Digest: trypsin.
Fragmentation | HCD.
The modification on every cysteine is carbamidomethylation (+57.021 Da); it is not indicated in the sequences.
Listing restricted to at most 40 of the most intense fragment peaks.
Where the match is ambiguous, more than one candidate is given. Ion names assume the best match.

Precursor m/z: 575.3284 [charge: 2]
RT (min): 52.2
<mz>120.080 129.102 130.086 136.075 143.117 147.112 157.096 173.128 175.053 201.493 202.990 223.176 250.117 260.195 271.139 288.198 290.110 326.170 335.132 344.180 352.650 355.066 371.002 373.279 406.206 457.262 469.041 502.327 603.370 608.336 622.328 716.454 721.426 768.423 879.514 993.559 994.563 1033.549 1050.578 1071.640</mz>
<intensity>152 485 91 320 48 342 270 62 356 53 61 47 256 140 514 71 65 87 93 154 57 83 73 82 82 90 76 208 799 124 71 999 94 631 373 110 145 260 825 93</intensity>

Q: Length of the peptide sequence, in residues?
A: The peptide is 10 residues long.

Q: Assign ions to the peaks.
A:
y1 +K: 147.112
y2 +L: 260.195
y3 +L: 373.279
y4 +E: 502.327
y5 +T: 603.370
y6 +L: 716.454
y7 +Y: 879.514
y8 +N: 993.559
y9 +G: 1050.578
b2 +VG: 157.096
b3 +N: 271.139
y1-NH3: 130.086
y9-NH3: 1033.549
a2: 129.102
int(LTE-H2O): 326.170
int(GNY): 335.132
int(LTE): 344.180
int(LTEL): 457.262
Y immonium: 136.075

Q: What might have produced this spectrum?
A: VGNYLTELLK - 99%

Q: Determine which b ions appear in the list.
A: b2 and b3.

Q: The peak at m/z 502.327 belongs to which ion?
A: The ion observed at m/z 502.327 is y4. It represents the last 4 residues (ELLK), charge 1+.

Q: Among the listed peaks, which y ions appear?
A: y1, y2, y3, y4, y5, y6, y7, y8 and y9.

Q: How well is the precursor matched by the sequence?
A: We calculate m/z 575.3293, so the error is -1.6 ppm.